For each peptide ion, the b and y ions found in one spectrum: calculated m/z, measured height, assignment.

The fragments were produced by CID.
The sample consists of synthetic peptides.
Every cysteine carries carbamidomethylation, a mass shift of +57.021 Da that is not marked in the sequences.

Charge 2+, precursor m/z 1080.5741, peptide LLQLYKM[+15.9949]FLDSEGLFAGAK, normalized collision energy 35
346.208 7 y4
355.234 11 b3
440.232 1 y9++
468.318 9 b4
493.277 17 y5
497.746 1 y10++
554.288 2 y11++
606.361 4 y6
631.381 15 b5
641.349 4 b10++
663.382 27 y7
701.340 1 y13++
749.387 4 b12++
759.476 7 b6
765.387 6 y14++
777.897 7 b13++
792.425 7 y8
834.439 3 b14++
846.919 2 y15++
879.457 100 y9
906.512 11 b7
907.974 11 b15++
943.492 6 b16++
994.484 33 y10
1007.521 5 b18++
1053.580 22 b8
1107.568 22 y11
1166.664 16 b9
1254.636 31 y12
1281.691 44 b10
1368.723 4 b11
1401.672 33 y13
1497.766 6 b12
1529.767 18 y14
1554.787 2 b13
1667.871 4 b14
1692.830 6 y15
1805.914 1 y16
1814.940 2 b15
1885.977 1 b16
1933.973 1 y17
1942.998 1 b17

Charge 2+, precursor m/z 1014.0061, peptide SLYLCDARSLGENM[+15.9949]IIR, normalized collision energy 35
288.203 2 y2
364.187 1 b3
401.287 3 y3
477.271 3 b4
481.260 1 y8++
524.776 2 y9++
548.323 5 y4
590.295 1 b10++
618.806 1 b11++
637.301 1 b5
638.346 100 y11++
662.365 26 y5
683.327 7 b12++
695.859 2 y12++
752.328 9 b6
775.874 6 y13++
791.408 4 y6
813.866 14 b14++
823.365 2 b7
832.416 4 y14++
848.429 18 y7
870.408 3 b15++
913.948 8 y15++
926.950 15 b16++
961.514 94 y8
970.490 47 y16++
979.467 47 b8
1048.546 16 y9
1066.499 7 b9
1179.583 16 b10
1204.647 2 y10
1236.604 14 b11
1275.684 8 y11
1365.647 49 b12
1390.711 5 y12
1479.690 7 b13
1550.741 4 y13
1626.725 3 b14
1739.809 3 b15
1852.893 14 b16

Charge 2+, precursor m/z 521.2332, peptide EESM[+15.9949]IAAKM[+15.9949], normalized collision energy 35
166.053 52 y1
259.092 12 b2
275.157 1 y5++
294.148 69 y2
346.124 2 b3
348.675 6 y6++
365.185 65 y3
392.191 25 y7++
436.222 100 y4
438.710 25 b8++
456.712 31 y8++
493.160 12 b4
549.307 28 y5
606.244 9 b5
677.281 8 b6
696.342 8 y6
748.318 24 b7
783.374 20 y7
876.413 85 b8
912.417 1 y8

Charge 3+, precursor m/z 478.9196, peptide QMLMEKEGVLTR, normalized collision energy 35
175.119 3 y1
195.129 7 y3++
244.663 4 y4++
260.106 5 b2
273.174 3 y5++
276.167 21 y2
337.695 2 y6++
373.190 6 b3
381.188 4 b6++
389.251 55 y3
401.743 41 y7++
466.264 75 y8++
488.319 11 y4
504.231 1 b4
523.754 15 b9++
531.784 67 y9++
545.341 33 y5
580.296 100 b10++
588.326 38 y10++
630.820 2 b11++
633.273 3 b5
653.846 3 y11++
674.383 17 y6
761.368 1 b6
802.478 1 y7
890.411 1 b7
931.521 5 y8
947.432 1 b8
1046.501 1 b9
1159.585 1 b10

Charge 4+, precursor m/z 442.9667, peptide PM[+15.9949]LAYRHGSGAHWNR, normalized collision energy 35
145.085 1 y2++
175.119 4 y1
228.451 1 y5+++
238.124 2 y3++
245.095 12 b2
247.458 1 y6+++
276.468 3 y7+++
289.162 8 y2
295.476 1 y8+++
306.654 12 y4++
341.162 4 y9+++
358.180 7 b3
374.694 7 b6++
386.522 5 b11+++
393.196 7 y10+++
414.199 9 y7++
429.217 11 b4
432.208 19 b12+++
447.550 3 y11+++
471.229 27 y12+++
471.734 27 b8++
475.241 35 y3
494.235 4 b13+++
508.924 100 y13+++
511.239 14 y9++
515.250 3 b9++
532.249 6 b14+++
543.761 8 b10++
557.936 16 y14+++
579.280 33 b11++
589.290 3 y10++
592.280 15 b5
612.300 7 y4
647.809 8 b12++
670.821 5 y11++
683.337 1 y5
706.340 10 y12++
740.359 3 y6
748.381 1 b6
762.882 1 y13++
797.870 1 b14++
827.391 1 y7
836.400 1 y14++
884.412 1 y8
885.440 1 b7
942.461 1 b8
1086.515 1 b10
1157.552 1 b11

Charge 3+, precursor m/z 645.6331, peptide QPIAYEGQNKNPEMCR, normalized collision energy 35
226.119 2 b2
233.599 1 y3++
298.120 2 y4++
335.150 3 y2
339.203 1 b3
346.646 37 y5++
403.668 15 y6++
410.240 3 b4
466.190 16 y3
467.715 14 y7++
524.737 10 y8++
565.285 10 b10++
573.303 3 b5
588.766 8 y9++
595.233 9 y4
617.277 71 y10++
622.307 4 b11++
681.798 100 y11++
692.285 87 y5
702.346 2 b6
735.355 1 b13++
759.367 1 b7
763.330 73 y12++
798.848 52 y13++
800.875 1 b14++
806.328 28 y6
855.390 61 y14++
887.426 1 b8
903.917 3 y15++
934.423 1 y7
1001.469 1 b9
1048.466 1 y8
1129.564 1 b10

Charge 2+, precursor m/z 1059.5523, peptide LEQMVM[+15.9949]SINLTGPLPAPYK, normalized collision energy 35
310.176 1 y2
371.193 4 b3
407.229 40 y3
478.266 2 y4
502.233 2 b4
575.319 45 y5
585.830 2 y11++
601.301 13 b5
642.372 1 y12++
688.403 3 y6
748.337 10 b6
759.405 1 y14++
785.456 30 y7
808.939 2 y15++
835.369 7 b7
842.477 100 y8
874.460 1 y16++
938.489 14 y17++
943.525 62 y9
948.453 28 b8
1003.010 4 y18++
1062.496 1 b9
1170.652 99 y11
1175.580 38 b10
1276.628 32 b11
1283.736 16 y12
1333.649 13 b12
1370.768 39 y13
1430.702 3 b13
1517.803 51 y14
1543.786 35 b14
1616.872 15 y15
1640.839 1 b15
1711.876 86 b16
1875.971 1 y17

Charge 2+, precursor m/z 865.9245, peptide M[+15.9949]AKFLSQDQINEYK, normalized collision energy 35
310.176 16 y2
347.175 7 b3
439.219 3 y3
455.219 1 y7++
469.226 5 b8++
494.243 17 b4
519.249 1 y8++
533.255 1 b9++
553.262 36 y4
562.765 4 y9++
589.797 1 b10++
607.327 31 b5
619.307 3 y10++
666.346 23 y5
692.841 2 y11++
694.359 10 b6
711.340 10 b12++
756.888 55 y12++
792.407 9 y13++
792.872 9 b13++
794.404 55 y6
822.418 14 b7
909.431 27 y7
937.445 45 b8
1037.490 28 y8
1065.503 9 b9
1124.522 100 y9
1178.587 27 b10
1237.606 71 y10
1292.630 10 b11
1384.674 61 y11
1421.673 30 b12
1512.769 6 y12
1583.806 2 y13
1584.736 8 b13

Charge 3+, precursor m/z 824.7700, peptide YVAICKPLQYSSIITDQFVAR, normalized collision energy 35
246.156 5 y2
263.139 3 b2
334.176 3 b3
345.224 8 y3
368.193 1 y6++
368.197 1 b6++
447.260 3 b4
473.265 7 b8++
475.259 5 y8++
492.293 19 y4
531.801 6 y9++
537.294 2 b9++
575.317 2 y10++
607.291 8 b5
618.826 6 b10++
618.833 6 y11++
620.352 19 y5
662.342 10 b11++
700.364 6 y12++
705.858 18 b12++
735.378 65 y6
735.386 65 b6
762.400 47 b13++
764.394 6 y13++
818.942 2 b14++
832.439 1 b7
836.426 94 y7
869.462 45 y15++
869.466 45 b15++
933.510 5 y16++
945.523 8 b8
949.510 100 y8
1062.594 17 y9
1064.543 8 b18++
1073.581 8 b9
1105.586 29 y19++
1149.596 35 b20++
1149.626 35 y10
1236.645 6 b10
1236.658 6 y11
1323.677 2 b11
1399.722 1 y12
1410.709 2 b12
1523.793 3 b13
1636.877 1 b14
1737.917 1 y15
1737.924 1 b15

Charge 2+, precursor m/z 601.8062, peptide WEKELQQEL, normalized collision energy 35
261.145 7 y2
287.137 1 b4++
316.129 29 b2
389.203 29 y3
407.708 3 b6++
444.224 8 b3
444.245 8 y7++
508.767 1 y8++
517.262 21 y4
536.259 100 b8++
573.267 26 b4
630.346 6 y5
686.351 33 b5
759.388 9 y6
814.409 52 b6
887.483 58 y7
942.468 31 b7
1016.526 7 y8
1071.510 7 b8

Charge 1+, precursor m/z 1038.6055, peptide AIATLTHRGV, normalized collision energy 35
331.209 3 y3
468.268 5 y4
470.297 3 b5
569.315 8 y5
571.345 7 b6
682.399 12 y6
708.404 18 b7
783.447 12 y7
854.484 5 y8
864.505 100 b8
921.526 16 b9
967.568 1 y9

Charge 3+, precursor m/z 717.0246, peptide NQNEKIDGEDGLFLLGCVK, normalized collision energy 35
232.120 1 y4++
243.109 7 b2
246.181 3 y2
345.204 5 y6++
357.152 3 b3
364.190 2 b6++
406.212 15 y3
418.739 6 y7++
421.704 3 b7++
450.215 5 b8++
463.233 91 y4
475.281 2 y8++
486.194 12 b4
514.736 11 b9++
561.305 9 y10++
572.249 21 b10++
576.317 53 y5
600.760 14 b11++
614.289 17 b5
625.826 16 y11++
654.337 21 y12++
657.302 49 b12++
689.401 100 y6
727.373 11 b6
730.836 19 b13++
768.392 22 y14++
787.378 75 b14++
832.440 20 y15++
836.470 66 y7
842.400 28 b7
843.920 82 b15++
872.431 24 b16++
896.961 13 y16++
899.422 12 b8
949.554 11 y8
952.446 25 b17++
953.983 38 y17++
1001.981 33 b18++
1006.575 10 y9
1018.012 10 y18++
1028.464 7 b9
1121.602 3 y10
1143.491 2 b10
1200.513 5 b11
1250.645 1 y11
1307.666 1 y12
1313.597 6 b12
1535.777 1 y14
1686.833 1 b15

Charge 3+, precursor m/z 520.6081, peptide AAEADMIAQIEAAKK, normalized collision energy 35
143.081 1 b2
147.113 1 y1
209.145 1 y4++
272.124 3 b3
275.208 1 y2
330.208 1 y6++
343.161 2 b4
346.245 1 y3
394.237 1 y7++
417.282 1 y4
429.756 3 y8++
458.188 1 b5
486.298 5 y9++
546.325 1 y5
551.818 4 y10++
589.229 1 b6
609.332 11 y11++
644.850 29 y12++
659.409 1 y6
702.313 1 b7
707.356 2 b14++
709.371 100 y13++
744.890 9 y14++
773.350 1 b8
787.467 1 y7
858.504 1 y8
901.408 1 b9
971.588 1 y9
1014.492 1 b10
1143.535 1 b11
1285.609 1 b13